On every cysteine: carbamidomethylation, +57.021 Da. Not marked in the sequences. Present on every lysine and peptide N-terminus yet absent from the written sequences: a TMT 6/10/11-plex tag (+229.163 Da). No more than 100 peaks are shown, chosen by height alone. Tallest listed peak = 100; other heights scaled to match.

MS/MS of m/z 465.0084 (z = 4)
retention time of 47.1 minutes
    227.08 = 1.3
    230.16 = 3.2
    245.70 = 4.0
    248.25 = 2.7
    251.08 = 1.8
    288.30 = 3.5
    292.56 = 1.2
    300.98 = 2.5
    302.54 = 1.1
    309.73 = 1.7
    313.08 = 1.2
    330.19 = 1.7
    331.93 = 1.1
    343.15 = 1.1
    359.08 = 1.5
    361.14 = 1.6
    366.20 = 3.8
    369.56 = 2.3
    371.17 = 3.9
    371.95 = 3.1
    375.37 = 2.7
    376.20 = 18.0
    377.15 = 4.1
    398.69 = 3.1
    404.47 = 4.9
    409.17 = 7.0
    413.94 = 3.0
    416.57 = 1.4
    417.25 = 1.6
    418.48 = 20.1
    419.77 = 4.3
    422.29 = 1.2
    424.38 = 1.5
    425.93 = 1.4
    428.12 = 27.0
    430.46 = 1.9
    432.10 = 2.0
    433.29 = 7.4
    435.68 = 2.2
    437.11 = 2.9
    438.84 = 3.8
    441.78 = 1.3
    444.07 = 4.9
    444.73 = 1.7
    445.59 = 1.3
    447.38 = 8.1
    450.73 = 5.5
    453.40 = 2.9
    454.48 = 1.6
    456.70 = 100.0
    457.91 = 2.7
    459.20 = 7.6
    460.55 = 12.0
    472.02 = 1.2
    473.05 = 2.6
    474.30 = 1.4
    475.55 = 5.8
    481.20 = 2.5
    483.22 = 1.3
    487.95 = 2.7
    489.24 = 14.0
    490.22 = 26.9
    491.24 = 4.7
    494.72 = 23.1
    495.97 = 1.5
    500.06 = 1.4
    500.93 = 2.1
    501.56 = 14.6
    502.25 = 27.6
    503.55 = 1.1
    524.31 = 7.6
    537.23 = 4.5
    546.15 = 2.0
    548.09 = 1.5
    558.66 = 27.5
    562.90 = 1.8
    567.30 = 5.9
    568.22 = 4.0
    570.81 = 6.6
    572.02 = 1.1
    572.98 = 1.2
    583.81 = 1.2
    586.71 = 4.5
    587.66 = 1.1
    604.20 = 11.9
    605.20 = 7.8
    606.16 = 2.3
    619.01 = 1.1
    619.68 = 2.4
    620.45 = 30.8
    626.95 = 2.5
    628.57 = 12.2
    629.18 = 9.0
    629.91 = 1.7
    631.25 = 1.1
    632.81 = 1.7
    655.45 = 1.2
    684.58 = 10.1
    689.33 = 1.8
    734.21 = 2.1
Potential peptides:
* M[+15.9949]LNHLYALS[+79.9663]IK [70%]
* M[+15.9949]LNHLY[+79.9663]ALSIK [25%]
The fragments leave the site open.
Fragment ions, assuming the first:
* 376.20 = y1
* 489.24 = y2
* 502.25 = y6++
* 558.66 = y7++
* 456.70 = y9+++
* 490.22 = b2
* 604.20 = b3
* 428.12 = b5++
* 684.58 = y9++ or b9++
* 460.55 = precursor-H2O++++
* 491.24 = b2 13C

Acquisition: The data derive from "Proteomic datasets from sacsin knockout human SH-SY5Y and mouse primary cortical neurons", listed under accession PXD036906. Sample: Mus musculus. Enzyme: trypsin. Precursor fragmentation: CID. Fragments were measured at unit resolution, so match them within 0.5 m/z.